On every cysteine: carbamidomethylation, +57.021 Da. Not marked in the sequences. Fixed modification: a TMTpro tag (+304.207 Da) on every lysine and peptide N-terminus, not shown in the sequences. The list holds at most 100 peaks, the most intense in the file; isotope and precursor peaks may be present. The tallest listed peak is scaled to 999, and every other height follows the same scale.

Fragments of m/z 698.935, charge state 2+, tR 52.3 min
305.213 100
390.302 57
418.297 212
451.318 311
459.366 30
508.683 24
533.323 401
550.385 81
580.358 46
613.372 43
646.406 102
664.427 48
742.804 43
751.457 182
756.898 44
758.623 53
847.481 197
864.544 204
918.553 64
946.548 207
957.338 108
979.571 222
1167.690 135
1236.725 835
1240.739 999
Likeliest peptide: LDISNVK
Chance of being right: 55%
Alternatives: IDISNVK (confidence 40%)
I/L variants: identical fragment masses.
Precursor neutral mass: 1395.855 Da
Matched peaks for the first candidate:
y1	451.32
y2	550.39
y3	664.43
y4	751.46
y5	864.54
y6	979.57
b1	418.30
b2	533.32
b3	646.41
b5	847.48
b6	946.55
a1	390.30
a6	918.55
intact tag	305.21

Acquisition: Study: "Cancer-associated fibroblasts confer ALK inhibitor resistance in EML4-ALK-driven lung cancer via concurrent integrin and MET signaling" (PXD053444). The biological material was derived from Homo sapiens. The sample: run type: fraction series; extract: whole proteome (no phospho-enrichment); tmt channels: vehicle (DMSO) or ALK inhibitor (AL1), monoculture or coculture with fibroblasts, 4 replicates each; fraction: 19. Protein digestion was performed with trypsin. Mass spectrometer: Q Exactive.